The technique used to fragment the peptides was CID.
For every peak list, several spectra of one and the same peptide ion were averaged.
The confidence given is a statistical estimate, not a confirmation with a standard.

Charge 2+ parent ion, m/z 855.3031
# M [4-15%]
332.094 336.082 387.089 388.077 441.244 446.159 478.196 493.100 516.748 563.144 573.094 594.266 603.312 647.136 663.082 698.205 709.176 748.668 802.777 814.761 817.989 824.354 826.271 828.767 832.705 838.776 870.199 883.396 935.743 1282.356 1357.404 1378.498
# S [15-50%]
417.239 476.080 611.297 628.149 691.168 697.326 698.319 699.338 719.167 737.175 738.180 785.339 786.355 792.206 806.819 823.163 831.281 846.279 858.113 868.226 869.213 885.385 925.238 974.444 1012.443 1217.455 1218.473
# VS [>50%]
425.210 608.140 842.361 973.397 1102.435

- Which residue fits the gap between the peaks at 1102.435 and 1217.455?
  Gap 115.020: asparagine (N) with deamidation, residue mass 115.027.

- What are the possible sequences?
  C(cam)DGC(cam)N(deam)EMGSSWSYR, 99%

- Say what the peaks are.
  425.210 [y3], 611.297 [y4], 698.319 [y5], 785.339 [y6], 842.361 [y7], 973.397 [y8], 1102.435 [y9], 1217.455 [y10], 493.100 [b4], 608.140 [b5], 737.175 [b6], 868.226 [b7], 925.238 [b8], 594.266 [y4-NH3], 824.354 [y7-H2O], 478.196 [y8-H2O++], 719.167 [b6-H2O], 709.176 [a6], 846.279 [p-H2O++], 1218.473 [y10 isotope]

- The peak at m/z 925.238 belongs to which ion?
  The peak at m/z 925.238 belongs to b8, i.e. the first 8 residues (CDGCNEMG), charge 1+.

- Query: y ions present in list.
  y3, y4, y5, y6, y7, y8, y9 and y10.

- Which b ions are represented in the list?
  b4, b5, b6, b7 and b8.